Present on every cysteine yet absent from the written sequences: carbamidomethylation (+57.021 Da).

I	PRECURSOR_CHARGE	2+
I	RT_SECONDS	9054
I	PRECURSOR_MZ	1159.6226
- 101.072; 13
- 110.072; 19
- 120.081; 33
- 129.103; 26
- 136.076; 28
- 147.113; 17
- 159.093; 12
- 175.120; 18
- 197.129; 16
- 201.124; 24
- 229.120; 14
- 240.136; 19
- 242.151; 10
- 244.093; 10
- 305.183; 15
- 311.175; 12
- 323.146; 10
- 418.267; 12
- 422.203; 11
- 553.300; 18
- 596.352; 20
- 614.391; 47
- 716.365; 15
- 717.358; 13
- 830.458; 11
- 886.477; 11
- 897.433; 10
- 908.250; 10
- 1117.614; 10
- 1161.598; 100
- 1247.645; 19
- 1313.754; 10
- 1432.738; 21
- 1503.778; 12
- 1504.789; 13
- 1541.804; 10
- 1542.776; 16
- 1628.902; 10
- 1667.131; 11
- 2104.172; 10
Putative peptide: [Gln->pyro-Glu]-QKLEAYVASVESTVTDPVLSAK
Estimated confidence: 90%
Modified residues: cyclisation to pyroglutamate on the N-terminus | Monoisotopic mass: 2317.2053 Da | Share of listed intensity explained: 37% | Backbone bonds with an ion: 10 of 21 | Protein match: Hsp70 chaperone Ssb (SSB1, Q5A397) | Location: 544-565 | Taxon: Candida albicans
Matched peaks: y_6 = 614.391, Y immonium = 136.076, y_1-H2O = 129.103, y_2-NH3 = 201.124, b_2 = 240.136, b_5 = 553.300, y_1 = 147.113, y_3 = 305.183, b_6 = 716.365, Q immonium = 101.072, y_4 = 418.267, b_8 = 886.477, y_8 = 830.458, y_11 = 1117.614

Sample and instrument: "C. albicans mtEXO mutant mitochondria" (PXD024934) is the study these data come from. The sample analysed here came from Candida albicans. Conditions of this sample: material: isolated mitochondria; extract: FASP trypsin digest. Digest: trypsin. Which instrument and fragmentation? LTQ Orbitrap Elite and HCD.